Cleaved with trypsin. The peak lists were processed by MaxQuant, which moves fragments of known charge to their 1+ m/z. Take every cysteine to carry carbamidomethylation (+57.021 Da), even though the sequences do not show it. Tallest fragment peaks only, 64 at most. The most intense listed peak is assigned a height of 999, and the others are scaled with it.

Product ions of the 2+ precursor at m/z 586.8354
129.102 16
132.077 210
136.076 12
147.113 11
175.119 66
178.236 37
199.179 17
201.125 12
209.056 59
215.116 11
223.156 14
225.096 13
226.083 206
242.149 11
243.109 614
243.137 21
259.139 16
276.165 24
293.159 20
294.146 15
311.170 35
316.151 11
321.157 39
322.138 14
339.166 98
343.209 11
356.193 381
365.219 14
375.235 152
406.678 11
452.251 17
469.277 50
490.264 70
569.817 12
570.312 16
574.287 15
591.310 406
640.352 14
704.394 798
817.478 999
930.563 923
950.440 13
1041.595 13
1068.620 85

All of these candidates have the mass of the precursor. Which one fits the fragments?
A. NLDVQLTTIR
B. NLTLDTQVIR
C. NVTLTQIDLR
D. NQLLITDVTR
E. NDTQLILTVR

NQLLITDVTR (D). Matches (b and y ions) = 1 for A, 1 for B, 1 for C, 11 for D and 2 for E.

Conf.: very strong
Annotation: 175.119 -> y1, 276.165 -> y2, 375.235 -> y3, 490.264 -> y4, 591.310 -> y5, 704.394 -> y6, 817.478 -> y7, 930.563 -> y8, 243.109 -> b2, 356.193 -> b3, 469.277 -> b4, 259.139 -> y2-NH3, 574.287 -> y5-NH3, 1041.595 -> y9-NH3, 225.096 -> b2-H2O, 226.083 -> b2-NH3, 339.166 -> b3-NH3, 452.251 -> b4-NH3, 215.116 -> a2, 201.125 -> int VT, 242.149 -> int QL, 316.151 -> int TDV